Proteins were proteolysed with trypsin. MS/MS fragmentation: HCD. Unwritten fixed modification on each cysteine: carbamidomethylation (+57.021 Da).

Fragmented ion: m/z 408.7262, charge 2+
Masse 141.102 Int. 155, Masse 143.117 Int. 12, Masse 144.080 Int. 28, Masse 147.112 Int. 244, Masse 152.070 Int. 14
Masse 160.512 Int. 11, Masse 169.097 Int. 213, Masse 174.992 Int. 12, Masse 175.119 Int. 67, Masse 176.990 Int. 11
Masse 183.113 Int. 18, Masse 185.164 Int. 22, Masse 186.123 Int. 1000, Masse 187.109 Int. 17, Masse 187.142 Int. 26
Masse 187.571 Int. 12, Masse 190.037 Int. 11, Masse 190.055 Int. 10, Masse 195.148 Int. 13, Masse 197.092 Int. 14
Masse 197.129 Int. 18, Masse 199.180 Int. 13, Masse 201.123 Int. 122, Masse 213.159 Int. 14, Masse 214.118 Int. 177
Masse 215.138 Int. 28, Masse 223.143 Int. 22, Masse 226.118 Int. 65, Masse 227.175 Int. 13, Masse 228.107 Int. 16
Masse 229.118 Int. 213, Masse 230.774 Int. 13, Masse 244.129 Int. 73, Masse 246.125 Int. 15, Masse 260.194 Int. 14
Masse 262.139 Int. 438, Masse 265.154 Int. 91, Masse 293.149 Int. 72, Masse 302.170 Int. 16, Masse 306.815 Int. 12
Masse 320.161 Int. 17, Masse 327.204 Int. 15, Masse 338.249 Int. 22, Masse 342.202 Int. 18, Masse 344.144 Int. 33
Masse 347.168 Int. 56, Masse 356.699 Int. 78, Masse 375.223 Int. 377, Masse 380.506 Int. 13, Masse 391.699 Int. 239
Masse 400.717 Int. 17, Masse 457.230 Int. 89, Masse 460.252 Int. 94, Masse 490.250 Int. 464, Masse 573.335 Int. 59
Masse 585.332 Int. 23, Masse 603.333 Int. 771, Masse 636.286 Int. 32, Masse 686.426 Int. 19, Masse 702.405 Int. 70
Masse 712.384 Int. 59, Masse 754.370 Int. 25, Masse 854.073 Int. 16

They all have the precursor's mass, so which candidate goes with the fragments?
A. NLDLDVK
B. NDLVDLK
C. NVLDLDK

Select C (NVLDLDK). Tally of matched b and y ions: 2 for A, 4 for B and 9 for C.

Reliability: firm
What each peak is: 147.11 [y1]; 185.16 [internal VL-CO]; 186.12 [a2]; 197.09 [b2-NH3]; 201.12 [internal LD-CO]; 213.16 [internal VL]; 214.12 [b2]; 229.12 [internal LD]; 244.13 [y2-H2O]; 262.14 [y2]; 302.17 [y5++]; 327.20 [b3]; 342.20 [internal LDL]; 344.14 [internal DLD]; 375.22 [y3]; 457.23 [internal LDLD]; 490.25 [y4]; 603.33 [y5]; 702.41 [y6]